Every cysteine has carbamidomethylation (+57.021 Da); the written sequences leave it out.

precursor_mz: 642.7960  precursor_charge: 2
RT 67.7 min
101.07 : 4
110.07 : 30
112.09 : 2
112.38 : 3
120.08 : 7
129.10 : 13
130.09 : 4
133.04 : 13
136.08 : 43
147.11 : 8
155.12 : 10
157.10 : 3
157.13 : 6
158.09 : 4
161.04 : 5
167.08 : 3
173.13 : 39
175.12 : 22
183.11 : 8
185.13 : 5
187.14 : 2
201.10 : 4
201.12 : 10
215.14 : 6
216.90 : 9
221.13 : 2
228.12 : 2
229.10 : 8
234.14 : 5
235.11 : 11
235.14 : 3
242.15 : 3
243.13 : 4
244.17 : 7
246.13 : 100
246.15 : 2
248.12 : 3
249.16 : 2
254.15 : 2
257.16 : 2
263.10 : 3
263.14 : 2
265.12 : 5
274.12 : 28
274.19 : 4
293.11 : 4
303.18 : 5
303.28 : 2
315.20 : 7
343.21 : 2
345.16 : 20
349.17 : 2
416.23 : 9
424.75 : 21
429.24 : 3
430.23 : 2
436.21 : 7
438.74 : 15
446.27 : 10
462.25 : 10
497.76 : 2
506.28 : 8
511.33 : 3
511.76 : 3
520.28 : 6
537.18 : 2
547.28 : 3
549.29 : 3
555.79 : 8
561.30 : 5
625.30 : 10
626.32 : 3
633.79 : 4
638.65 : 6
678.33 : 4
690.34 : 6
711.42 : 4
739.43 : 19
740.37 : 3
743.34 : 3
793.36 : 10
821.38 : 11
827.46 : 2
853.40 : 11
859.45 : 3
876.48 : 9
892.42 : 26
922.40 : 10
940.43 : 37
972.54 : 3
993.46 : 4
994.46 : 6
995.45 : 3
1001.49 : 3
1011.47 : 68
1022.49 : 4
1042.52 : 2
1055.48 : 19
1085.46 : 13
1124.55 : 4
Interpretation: CLASNNYGMVR
Chance of being right: 0.99
Molecular formula: C52H85N17O17S2
Calculated mass: 1283.5751 Da
Precursor error: +1.8 ppm
Matched intensity: 41%
Backbone bonds with an ion: 7 of 10
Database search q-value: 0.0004
Organism: Homo sapiens
Precursor neutral mass: 1283.577 Da
Termini: one end was not made by the enzyme
Interpreted peaks: {"a2": 246.13, "y9": 1011.47, "immonium Y": 136.08, "y8": 940.43, "b2": 274.12, "y1": 175.12, "b3": 345.16, "a1": 133.04, "y7": 853.40, "y4": 462.25, "int(LA-28)": 157.13, "int(LA)": 185.13, "y9-18": 993.46, "y2": 274.19, "y10": 1124.55, "parent-18^2": 633.79, "y1-17": 158.09, "immonium R-17": 112.09, "y2-17": 257.16}

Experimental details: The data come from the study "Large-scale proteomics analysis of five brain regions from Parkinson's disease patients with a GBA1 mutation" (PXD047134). The sample was taken from Homo sapiens. The sample: material: brain tissue; clinical group: idiopathic Parkinson's disease. Enzyme used for proteolysis: trypsin. The instrument was Q Exactive HF, and the fragmentation method was HCD.